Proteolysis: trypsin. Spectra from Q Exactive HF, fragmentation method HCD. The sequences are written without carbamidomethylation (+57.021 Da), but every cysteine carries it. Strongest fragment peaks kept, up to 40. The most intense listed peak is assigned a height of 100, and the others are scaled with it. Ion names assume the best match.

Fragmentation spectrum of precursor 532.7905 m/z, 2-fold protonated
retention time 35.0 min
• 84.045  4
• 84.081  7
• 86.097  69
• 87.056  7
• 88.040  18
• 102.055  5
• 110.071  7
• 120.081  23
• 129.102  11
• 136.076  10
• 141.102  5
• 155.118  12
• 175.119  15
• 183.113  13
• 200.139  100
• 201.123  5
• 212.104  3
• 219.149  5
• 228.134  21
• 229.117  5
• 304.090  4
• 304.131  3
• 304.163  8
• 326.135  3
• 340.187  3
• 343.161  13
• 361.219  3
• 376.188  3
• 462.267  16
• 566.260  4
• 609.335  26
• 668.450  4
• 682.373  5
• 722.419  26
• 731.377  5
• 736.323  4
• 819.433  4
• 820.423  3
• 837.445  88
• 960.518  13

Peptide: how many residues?
A total of 9 residues.

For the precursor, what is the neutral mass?
Result 1063.566 Da; calc: (m/z − 1.00728) × 2.

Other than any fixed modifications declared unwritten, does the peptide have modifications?
No modification to report.

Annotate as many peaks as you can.
imm(L/I) 86.10, a(1) 87.06, imm(D) 88.04, imm(F) 120.08, y(1) 175.12, a(2) 200.14, internal-ID-CO 201.12, b(2) 228.13, internal-ID 229.12, b(3)-NH3 326.14, b(3) 343.16, y(3) 361.22, internal-DLF 376.19, y(4) 462.27, y(5) 609.34, y(6) 722.42, y(7)-H2O 819.43, y(7)-NH3 820.42, y(7) 837.45

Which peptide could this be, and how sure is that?
NIDLFTSVR
Confidence: firm

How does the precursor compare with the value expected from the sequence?
Calculated m/z: 532.7904; error: +0.2 ppm.

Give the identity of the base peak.
The ion at m/z 200.139 is a(2), corresponding to the first 2 residues (NI), charge 1+, minus CO.

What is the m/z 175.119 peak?
m/z 175.119 is identified as y(1), representing the last residue (R), charge 1+.

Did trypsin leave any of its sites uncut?
Zero missed sites.